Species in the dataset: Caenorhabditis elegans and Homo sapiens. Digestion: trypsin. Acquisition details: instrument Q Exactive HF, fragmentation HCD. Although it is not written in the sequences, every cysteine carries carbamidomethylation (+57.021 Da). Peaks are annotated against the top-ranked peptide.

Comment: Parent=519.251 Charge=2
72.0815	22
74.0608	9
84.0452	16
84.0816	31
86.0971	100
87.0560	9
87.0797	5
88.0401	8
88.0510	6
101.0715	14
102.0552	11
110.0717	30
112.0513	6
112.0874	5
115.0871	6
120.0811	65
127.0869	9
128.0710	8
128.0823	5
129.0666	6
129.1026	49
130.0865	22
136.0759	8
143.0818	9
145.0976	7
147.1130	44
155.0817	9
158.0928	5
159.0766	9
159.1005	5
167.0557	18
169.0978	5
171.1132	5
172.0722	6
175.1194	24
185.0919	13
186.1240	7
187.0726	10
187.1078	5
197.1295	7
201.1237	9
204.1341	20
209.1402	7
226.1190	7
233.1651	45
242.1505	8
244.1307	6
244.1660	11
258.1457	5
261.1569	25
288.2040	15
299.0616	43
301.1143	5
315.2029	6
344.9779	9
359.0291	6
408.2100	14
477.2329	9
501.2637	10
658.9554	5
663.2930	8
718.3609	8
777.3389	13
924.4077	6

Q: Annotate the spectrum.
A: {"147.11": "y_1", "477.23": "y_4", "663.29": "y_6", "924.41": "y_8", "261.16": "b_2", "777.34": "b_7", "129.10": "y_1-H2O", "130.09": "y_1-NH3", "244.13": "y_2-NH3", "233.17": "a_2", "301.11": "internal NGE", "74.06": "immonium T", "84.05": "immonium E-H2O", "84.08": "immonium K-NH3", "86.10": "immonium L/I", "87.06": "immonium N", "88.04": "immonium D", "102.06": "immonium E", "120.08": "immonium F"}

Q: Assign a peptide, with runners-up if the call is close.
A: LFNGETDNK - 99%